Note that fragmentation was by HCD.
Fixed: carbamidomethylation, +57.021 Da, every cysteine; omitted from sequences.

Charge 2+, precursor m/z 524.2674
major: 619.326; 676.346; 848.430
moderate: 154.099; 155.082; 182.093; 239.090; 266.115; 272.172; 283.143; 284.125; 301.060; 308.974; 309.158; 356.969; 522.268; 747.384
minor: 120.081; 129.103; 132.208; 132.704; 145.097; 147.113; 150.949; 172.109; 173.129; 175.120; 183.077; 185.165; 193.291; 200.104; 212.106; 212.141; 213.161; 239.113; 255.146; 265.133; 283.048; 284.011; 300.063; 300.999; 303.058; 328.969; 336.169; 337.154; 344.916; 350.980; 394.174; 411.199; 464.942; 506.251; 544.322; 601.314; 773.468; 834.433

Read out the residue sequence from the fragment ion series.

Precursor at m/z 524.2674 and 2+, hence neutral mass 1046.520 Da.

y ladder from the C-terminus, baseline water + proton = 19.018:
y1 175.120: +156.102 = R
y2 272.172: +97.052 = P
y4 522.268: +250.096 = maybe S + Y; order not shown
y5 619.326: +97.058 = P
y6 676.346: +57.020 = G
y7 747.384: +71.038 = A
y8 848.430: +101.046 = T
The gap from the last y ion to the whole peptide (MH+) is 199.10, which corresponds to maybe A + Q; order not shown

The steps fix (199.10 Da)TAGP(250.096 Da)PR, where a mass stands for residues that they leave open.

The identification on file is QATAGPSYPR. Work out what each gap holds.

QA weighs 199.096, for the gap of 199.10.
SY weighs 250.095, for the gap of 250.096.
Calculated mass 1046.515 Da; observed 1046.520 Da.

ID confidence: 99%
Peak assignments: GP internal (155.082) | a2 (172.109) | y1 (175.120) | b2-H2O (182.093) | b2-NH3 (183.077) | b2 (200.104) | y2-NH3 (255.146) | y2 (272.172) | b3-H2O (283.143) | b3-NH3 (284.125) | b5-H2O (411.199) | y4 (522.268) | y5-H2O (601.314) | y5 (619.326) | y6 (676.346) | y7 (747.384) | y8 (848.430)